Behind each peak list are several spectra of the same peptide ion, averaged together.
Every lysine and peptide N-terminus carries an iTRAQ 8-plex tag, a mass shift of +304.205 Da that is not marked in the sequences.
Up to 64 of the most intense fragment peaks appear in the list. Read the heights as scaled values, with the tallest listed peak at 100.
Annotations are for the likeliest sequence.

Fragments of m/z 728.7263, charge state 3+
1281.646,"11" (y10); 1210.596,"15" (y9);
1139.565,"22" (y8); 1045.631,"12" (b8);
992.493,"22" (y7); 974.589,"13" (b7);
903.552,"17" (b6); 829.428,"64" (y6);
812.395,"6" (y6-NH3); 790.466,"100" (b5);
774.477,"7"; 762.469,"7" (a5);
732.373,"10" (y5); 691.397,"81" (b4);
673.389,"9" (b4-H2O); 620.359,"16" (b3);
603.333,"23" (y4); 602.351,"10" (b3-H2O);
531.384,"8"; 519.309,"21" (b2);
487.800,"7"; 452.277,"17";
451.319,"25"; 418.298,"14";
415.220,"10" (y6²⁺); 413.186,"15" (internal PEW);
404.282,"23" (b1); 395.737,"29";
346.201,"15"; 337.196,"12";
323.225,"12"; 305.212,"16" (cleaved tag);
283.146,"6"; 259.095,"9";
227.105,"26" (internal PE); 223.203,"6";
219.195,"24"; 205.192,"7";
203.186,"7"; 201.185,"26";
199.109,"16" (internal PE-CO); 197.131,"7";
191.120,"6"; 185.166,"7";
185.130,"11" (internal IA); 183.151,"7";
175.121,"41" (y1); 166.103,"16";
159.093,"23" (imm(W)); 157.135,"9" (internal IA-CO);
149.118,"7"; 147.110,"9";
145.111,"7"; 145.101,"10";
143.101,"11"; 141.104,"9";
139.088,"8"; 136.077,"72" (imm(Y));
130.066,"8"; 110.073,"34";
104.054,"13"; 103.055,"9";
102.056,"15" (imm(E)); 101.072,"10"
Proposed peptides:
#1 VDTAVIAAFYPEWLER (almost certain, 99%)
Formula: C96[13C]7H154N23[15N]O28 | Order not shown by the fragments: W13-E15

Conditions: Sample from Escherichia coli. Frag. method: HCD.